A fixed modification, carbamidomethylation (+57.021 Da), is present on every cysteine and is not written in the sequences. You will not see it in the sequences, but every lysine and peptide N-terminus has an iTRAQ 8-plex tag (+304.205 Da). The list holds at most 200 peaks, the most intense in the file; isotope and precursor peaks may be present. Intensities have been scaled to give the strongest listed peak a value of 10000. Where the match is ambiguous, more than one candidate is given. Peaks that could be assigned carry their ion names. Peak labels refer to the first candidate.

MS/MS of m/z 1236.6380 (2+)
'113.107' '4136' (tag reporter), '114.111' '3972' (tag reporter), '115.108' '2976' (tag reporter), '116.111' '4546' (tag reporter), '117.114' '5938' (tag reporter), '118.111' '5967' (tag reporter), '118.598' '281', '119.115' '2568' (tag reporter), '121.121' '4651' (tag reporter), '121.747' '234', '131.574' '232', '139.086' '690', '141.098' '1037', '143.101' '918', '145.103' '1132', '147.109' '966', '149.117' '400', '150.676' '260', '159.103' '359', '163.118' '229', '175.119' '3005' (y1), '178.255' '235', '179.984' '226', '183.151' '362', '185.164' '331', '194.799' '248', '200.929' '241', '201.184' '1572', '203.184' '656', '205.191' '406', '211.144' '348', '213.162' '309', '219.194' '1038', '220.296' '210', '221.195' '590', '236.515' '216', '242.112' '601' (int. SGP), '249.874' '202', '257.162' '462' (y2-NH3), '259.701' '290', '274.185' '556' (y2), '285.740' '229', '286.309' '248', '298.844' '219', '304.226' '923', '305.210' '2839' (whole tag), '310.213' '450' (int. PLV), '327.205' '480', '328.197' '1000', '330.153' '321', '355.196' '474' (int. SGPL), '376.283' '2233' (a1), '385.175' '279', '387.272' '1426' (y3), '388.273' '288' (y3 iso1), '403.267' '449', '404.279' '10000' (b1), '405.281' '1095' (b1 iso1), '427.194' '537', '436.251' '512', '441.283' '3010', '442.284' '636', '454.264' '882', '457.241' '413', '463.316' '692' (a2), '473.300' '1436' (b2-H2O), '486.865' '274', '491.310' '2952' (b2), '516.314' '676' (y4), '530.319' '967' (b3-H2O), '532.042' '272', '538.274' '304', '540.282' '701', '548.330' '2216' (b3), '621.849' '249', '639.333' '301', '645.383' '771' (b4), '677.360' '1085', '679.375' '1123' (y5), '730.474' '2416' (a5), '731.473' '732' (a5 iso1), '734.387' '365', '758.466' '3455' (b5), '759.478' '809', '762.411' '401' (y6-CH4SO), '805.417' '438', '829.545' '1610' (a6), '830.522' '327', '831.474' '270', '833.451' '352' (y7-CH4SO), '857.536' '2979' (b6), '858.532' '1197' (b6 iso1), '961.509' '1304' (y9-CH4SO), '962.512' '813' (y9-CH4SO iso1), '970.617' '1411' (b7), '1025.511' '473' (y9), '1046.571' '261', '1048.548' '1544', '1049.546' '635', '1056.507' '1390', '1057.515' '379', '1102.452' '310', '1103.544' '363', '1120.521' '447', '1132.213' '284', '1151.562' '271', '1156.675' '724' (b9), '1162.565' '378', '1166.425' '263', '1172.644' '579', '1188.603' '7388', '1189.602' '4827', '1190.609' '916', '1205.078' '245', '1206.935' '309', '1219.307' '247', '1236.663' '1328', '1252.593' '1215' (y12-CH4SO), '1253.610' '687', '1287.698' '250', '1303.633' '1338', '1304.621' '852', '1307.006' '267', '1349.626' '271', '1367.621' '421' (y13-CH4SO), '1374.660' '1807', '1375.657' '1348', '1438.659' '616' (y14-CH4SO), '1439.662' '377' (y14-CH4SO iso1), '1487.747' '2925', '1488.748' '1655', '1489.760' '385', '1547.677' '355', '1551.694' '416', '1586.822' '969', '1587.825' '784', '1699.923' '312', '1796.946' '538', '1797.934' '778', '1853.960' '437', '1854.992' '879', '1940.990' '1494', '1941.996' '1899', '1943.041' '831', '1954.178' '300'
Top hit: VSGPLVIADGM[+15.9949]SGAAM[+15.9949]YELVR
Match probability: 0.99
Alternative assignments: -
Modifications: oxidation on M11 and oxidation on M16 | Calculated monoisotopic mass: 2471.2707 Da | Precursor mass error: -3.7 ppm | Share of listed intensity explained: 55% | Backbone bonds with an ion: 14 of 20 | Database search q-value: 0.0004 | From protein: ATPase F1/V1/A1 complex alpha/beta subunit N-terminal domain-containing protein (PTTT1_LOCUS9687, A0A8J9X437) | Protein positions: 18-38 | Order taken from the database: A8-D9, G10-S12, G13-M16

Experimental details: Organism of origin: Phaeodactylum tricornutum. The sample: material: cells. Digestion of the proteins employed trypsin. The measurements were made on LTQ Orbitrap Velos.